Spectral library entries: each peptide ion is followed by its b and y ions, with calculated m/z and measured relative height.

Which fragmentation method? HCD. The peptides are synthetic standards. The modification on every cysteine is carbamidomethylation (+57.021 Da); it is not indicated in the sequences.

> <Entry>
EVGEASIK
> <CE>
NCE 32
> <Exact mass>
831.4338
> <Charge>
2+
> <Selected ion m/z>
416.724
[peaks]
147.1128 : 26% [y1]
229.1183 : 4% [b2]
260.1969 : 17% [y2]
286.1397 : 1% [b3]
302.6687 : 1% [y6²⁺]
347.2289 : 21% [y3]
352.2029 : 1% [y7²⁺]
418.2660 : 53% [y4]
547.3086 : 8% [y5]
604.3301 : 100% [y6]
703.3985 : 3% [y7]
$$$$

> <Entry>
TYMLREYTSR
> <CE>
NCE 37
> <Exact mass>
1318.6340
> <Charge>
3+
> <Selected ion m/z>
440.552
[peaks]
175.1190 : 32% [y1]
262.1510 : 10% [y2]
265.1183 : 10% [b2]
363.1987 : 2% [y3]
406.2065 : 3% [y6²⁺]
462.7485 : 28% [y7²⁺]
526.2620 : 17% [y4]
528.2687 : 100% [y8²⁺]
609.8004 : 31% [y9²⁺]
655.3046 : 22% [y5]
665.3439 : 6% [b5]
794.3865 : 23% [b6]
$$$$

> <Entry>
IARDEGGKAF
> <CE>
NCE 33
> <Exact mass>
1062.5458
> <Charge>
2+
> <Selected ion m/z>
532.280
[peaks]
166.0863 : 27% [y1]
185.1284 : 3% [b2]
237.1234 : 22% [y2]
341.2296 : 3% [b3]
365.2183 : 3% [y3]
414.2221 : 32% [b8²⁺]
449.7407 : 100% [b9²⁺]
456.2565 : 8% [b4]
475.7382 : 3% [y9²⁺]
479.2613 : 3% [y5]
585.2991 : 11% [b5]
642.3206 : 12% [b6]
699.3420 : 71% [b7]
827.4370 : 55% [b8]
898.4741 : 9% [b9]
$$$$

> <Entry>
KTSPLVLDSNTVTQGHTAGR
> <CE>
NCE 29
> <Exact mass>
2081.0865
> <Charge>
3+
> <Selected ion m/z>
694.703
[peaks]
175.1190 : 14% [y1]
230.1499 : 9% [b2]
232.1404 : 10% [y2]
271.1457 : 7% [y5²⁺]
299.6564 : 6% [y6²⁺]
303.1775 : 12% [y3]
317.1819 : 14% [b3]
363.6857 : 5% [y7²⁺]
404.2252 : 21% [y4]
414.2096 : 27% [y8²⁺]
463.7438 : 8% [y9²⁺]
514.2676 : 5% [y10²⁺]
527.3188 : 5% [b5]
541.2841 : 16% [y5]
578.8140 : 15% [b11²⁺]
598.3056 : 52% [y6]
614.8051 : 11% [y12²⁺]
626.3872 : 22% [b6]
672.3185 : 12% [y13²⁺]
678.8721 : 5% [b13²⁺]
726.3641 : 33% [y7]
728.8606 : 24% [y14²⁺]
739.4713 : 9% [b7]
778.3948 : 12% [y15²⁺]
827.4119 : 100% [y8]
834.9368 : 9% [y16²⁺]
854.4982 : 9% [b8]
883.4632 : 35% [y17²⁺]
926.4802 : 22% [y9]
926.9792 : 18% [y18²⁺]
941.5302 : 5% [b9]
977.5031 : 14% [y19²⁺]
1027.5280 : 10% [y10]
1055.5731 : 8% [b10]
1141.5708 : 5% [y11]
1156.6208 : 10% [b11]
1228.6029 : 4% [y12]
1255.6892 : 5% [b12]
1343.6299 : 6% [y13]
1456.7139 : 4% [y14]
$$$$